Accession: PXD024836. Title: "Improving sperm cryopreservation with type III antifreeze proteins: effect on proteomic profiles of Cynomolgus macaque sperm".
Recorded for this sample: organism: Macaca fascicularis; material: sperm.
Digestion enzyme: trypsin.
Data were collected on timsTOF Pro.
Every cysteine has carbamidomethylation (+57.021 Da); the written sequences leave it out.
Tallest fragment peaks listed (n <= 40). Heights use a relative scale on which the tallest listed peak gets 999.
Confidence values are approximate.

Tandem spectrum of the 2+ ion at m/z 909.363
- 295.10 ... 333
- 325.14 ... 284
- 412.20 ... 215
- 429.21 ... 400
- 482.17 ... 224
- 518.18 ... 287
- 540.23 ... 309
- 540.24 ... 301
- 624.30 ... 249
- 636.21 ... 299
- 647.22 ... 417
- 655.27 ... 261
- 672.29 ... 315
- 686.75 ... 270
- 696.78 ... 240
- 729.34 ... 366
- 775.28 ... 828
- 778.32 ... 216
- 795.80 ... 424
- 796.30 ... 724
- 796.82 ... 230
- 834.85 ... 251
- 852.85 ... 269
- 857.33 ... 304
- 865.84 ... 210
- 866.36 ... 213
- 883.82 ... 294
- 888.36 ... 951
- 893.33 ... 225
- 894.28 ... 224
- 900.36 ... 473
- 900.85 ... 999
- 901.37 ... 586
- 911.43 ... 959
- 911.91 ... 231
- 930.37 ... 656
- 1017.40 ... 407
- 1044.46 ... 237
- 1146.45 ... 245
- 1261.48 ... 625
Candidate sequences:
#1 NLNSENEELQEHCAM (confidence 99%)
PTMs: only the fixed ones
Formula: C71H112N22O30S2
Bonds covered: 9 of 14
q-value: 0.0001
Neutral mass: 1816.711 Da
Specificity: one end was not made by the enzyme
Residues whose order the peaks leave open: N1-L2, N3-S4, E5-N6, H12-A14
Peak annotations:
518.18 → y4
647.22 → y5
775.28 → y6
888.36 → y7
1017.40 → y8
1146.45 → y9
795.80 → y13(2+)
429.21 → b4
672.29 → b6
930.37 → b8
834.85 → b14(2+)
686.75 → y11-17(2+)
540.24 → b5-18
655.27 → b6-17
900.36 → prec-18(2+)
900.85 → prec-17(2+)
796.30 → y13(2+)+i